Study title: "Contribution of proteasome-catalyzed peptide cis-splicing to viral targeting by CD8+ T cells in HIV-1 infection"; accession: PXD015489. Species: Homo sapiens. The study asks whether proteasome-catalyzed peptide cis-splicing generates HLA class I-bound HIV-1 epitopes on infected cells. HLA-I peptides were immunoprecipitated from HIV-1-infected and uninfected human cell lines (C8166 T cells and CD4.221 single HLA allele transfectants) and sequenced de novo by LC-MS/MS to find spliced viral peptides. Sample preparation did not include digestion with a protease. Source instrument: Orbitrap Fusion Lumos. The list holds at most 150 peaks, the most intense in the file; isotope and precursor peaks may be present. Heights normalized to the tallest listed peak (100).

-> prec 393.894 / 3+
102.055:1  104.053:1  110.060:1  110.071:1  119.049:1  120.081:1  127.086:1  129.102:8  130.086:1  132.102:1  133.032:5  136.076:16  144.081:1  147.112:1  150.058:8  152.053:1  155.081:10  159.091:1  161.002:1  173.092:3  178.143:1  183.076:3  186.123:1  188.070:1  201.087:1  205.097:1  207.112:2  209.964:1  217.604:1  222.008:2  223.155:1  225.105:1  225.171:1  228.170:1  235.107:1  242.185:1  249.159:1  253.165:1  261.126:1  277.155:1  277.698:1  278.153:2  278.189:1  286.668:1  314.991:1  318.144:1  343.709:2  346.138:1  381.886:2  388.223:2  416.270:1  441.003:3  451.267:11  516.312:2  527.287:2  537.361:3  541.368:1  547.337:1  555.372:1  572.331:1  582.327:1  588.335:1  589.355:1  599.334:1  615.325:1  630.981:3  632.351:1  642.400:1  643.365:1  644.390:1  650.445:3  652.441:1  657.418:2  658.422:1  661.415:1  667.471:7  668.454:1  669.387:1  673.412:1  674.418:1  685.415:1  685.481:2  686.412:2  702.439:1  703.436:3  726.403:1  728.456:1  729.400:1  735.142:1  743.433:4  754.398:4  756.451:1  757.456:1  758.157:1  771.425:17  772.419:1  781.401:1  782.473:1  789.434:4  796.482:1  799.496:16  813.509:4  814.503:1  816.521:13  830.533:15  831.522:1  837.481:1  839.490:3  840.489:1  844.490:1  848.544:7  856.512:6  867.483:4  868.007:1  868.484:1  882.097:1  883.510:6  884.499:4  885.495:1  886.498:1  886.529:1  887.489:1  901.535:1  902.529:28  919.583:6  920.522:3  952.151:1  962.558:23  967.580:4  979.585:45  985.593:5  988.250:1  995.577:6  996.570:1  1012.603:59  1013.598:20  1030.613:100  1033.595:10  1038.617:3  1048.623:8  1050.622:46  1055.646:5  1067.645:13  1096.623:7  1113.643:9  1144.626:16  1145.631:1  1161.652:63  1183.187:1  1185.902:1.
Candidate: EAYLRRIKM
Confidence in the match: 99%
Modified residues: none | Elemental formula: C52H90N16O13S | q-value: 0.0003 | Source protein: Rho guanine nucleotide exchange factor 2 (ARHGEF2, Q92974) | Location: 587-595 | Organism: Homo sapiens
Marked peaks: 102.06 -> a1, 104.05 -> immonium M, 136.08 -> immonium Y, 150.06 -> y1, 173.09 -> a2, 183.08 -> b2-H2O, 201.09 -> b2, 207.11 -> int. AY-CO, 235.11 -> int. AY, 242.19 -> int. IK, 249.16 -> int. YL-CO, 261.13 -> y2-NH3, 277.16 -> int. YL, 278.15 -> y2, 343.71 -> y5-NH3++, 346.14 -> b3-H2O, 547.34 -> y4, 589.36 -> int. YLRR, 615.33 -> b5-H2O, 686.41 -> y5-NH3, 703.44 -> y5, 771.43 -> b6-H2O, 789.43 -> b6, 799.50 -> y6-NH3, 816.52 -> y6, 962.56 -> y7-NH3, 979.59 -> y7, 1012.60 -> b8-H2O, 1013.60 -> b8-H2O iso1, 1030.61 -> b8, 1033.60 -> y8-NH3, 1050.62 -> y8